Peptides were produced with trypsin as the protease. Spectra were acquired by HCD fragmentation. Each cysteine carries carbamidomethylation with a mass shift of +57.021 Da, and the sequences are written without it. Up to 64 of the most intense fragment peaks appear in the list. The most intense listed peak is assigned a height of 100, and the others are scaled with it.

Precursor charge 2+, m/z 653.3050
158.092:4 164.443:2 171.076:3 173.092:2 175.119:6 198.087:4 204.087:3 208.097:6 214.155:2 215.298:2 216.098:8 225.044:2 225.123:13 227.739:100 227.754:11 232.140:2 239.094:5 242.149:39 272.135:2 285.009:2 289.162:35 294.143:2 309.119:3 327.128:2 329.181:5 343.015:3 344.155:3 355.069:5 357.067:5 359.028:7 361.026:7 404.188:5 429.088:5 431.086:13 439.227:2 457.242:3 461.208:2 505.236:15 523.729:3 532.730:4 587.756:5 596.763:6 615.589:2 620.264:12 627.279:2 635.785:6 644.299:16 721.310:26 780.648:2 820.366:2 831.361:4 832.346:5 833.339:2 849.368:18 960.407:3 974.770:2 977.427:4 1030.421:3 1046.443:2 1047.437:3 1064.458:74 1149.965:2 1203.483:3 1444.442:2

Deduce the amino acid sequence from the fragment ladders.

The neutral mass calculated from the precursor m/z 653.3050 and charge 2+ is 1304.595 Da.

y series read C-terminus first; origin at water plus a proton (19.018):
y1 175.119: +156.101 = R
y2 232.140: +57.021 = G
y3 289.162: +57.022 = G
y4 404.188: +115.026 = D
y5 505.236: +101.048 = T
y6 620.264: +115.028 = D
y7 721.310: +101.046 = T
y8 849.368: +128.058 = Q
y9 977.427: +128.059 = Q
y10 1064.458: +87.031 = S
Subtract the last y ion from the whole peptide (MH+): 241.14 = a mass that would fit L/I + Q

b series, read from the N-terminus, beginning at a proton (1.007):
b2 242.149: +241.142 = a mass that would fit L/I + Q
b3 329.181: +87.032 = S
b4 457.242: +128.061 = Q

These singly charged ions give only part of the sequence: [241.142 Da]SQQTDTDGGR.

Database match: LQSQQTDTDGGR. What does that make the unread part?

241.142 Da is LQ, whose residues add up to 241.143.
Whole peptide: calculated 1304.596 Da, measured 1304.595.

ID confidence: 0.99
Ions assigned: y1-NH3 = 158.092, y1 = 175.119, QS-H2O internal = 198.087, a2 = 214.155, QS internal = 216.098, b2-NH3 = 225.123, y2 = 232.140, b2 = 242.149, y3-NH3 = 272.135, y3 = 289.162, b3 = 329.181, QSQ internal = 344.155, y4 = 404.188, b4-H2O = 439.227, b4 = 457.242, y5 = 505.236, y10-H2O(2+) = 523.729, y10(2+) = 532.730, y11-H2O(2+) = 587.756, y11(2+) = 596.763, y6 = 620.264, precursor-H2O(2+) = 644.299, y7 = 721.310, y8-H2O = 831.361, y8-NH3 = 832.346, y8 = 849.368, y9-NH3 = 960.407, y9 = 977.427, y10-H2O = 1046.443, y10-NH3 = 1047.437, y10 = 1064.458